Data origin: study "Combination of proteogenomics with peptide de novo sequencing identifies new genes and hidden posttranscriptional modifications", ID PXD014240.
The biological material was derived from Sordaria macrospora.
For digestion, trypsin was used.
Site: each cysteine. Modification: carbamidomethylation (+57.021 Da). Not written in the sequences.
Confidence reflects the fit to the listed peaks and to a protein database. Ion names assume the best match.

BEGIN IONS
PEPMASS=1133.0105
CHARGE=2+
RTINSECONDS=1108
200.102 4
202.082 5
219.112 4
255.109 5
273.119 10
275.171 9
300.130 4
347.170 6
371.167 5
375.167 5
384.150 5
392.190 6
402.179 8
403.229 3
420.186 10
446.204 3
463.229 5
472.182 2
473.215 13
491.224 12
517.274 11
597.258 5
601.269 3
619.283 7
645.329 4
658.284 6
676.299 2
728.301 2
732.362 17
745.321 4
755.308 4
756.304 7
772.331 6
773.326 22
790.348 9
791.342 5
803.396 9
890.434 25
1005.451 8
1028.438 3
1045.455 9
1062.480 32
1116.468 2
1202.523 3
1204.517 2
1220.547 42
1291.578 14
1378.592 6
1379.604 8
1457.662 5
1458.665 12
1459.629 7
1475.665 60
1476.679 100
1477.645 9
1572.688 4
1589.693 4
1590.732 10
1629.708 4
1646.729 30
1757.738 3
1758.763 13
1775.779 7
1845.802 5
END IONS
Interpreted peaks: 275.171 [y3 +GAK], 403.229 [y4 +Q], 517.274 [y5 +N], 645.329 [y6 +Q], 732.362 [y7 +S], 803.396 [y8 +A], 890.434 [y9 +S], 1005.451 [y10 +D], 1062.480 [y11 +G], 1220.547 [y13 +SA], 1291.578 [y14 +A], 1475.665 [y16 +PS], 1589.693 [y17 +N], 1646.729 [y18 +G], 202.082 [b3 +SGG], 273.119 [b4 +A], 420.186 [b5 +F], 491.224 [b6 +A], 619.283 [b7 +Q], 676.299 [b8 +G], 790.348 [b9 +N], 1045.455 [b12 +PSA], 1202.523 [y13-H2O], 1457.662 [y16-H2O], 1572.688 [y17-NH3], 1629.708 [y18-NH3], 255.109 [b4-H2O], 402.179 [b5-H2O], 473.215 [b6-H2O], 601.269 [b7-H2O], 658.284 [b8-H2O], 772.331 [b9-H2O], 773.326 [b9-NH3], 1028.438 [b12-NH3], 392.190 [a5], 463.229 [a6], 200.102 [internal AQ], 219.112 [internal AF], 300.130 [internal QGN], 347.170 [internal FAQ], 371.167 [internal QNQ], 1476.679 [y16 M+1]
Rank 1: SGGAFAQGNPSASAGDSASQNQGAK
Chance of being right: 0.99
Could also be: n/a
Modified residues: none
Calculated mass: 2264.0054 Da
Precursor mass error: +0.5 ppm
Bond coverage: 18 of 24
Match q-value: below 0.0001
Organism: Sordaria macrospora
Stretches of unproven order: S1-G3, P10-S11, S13-A14, G23-K25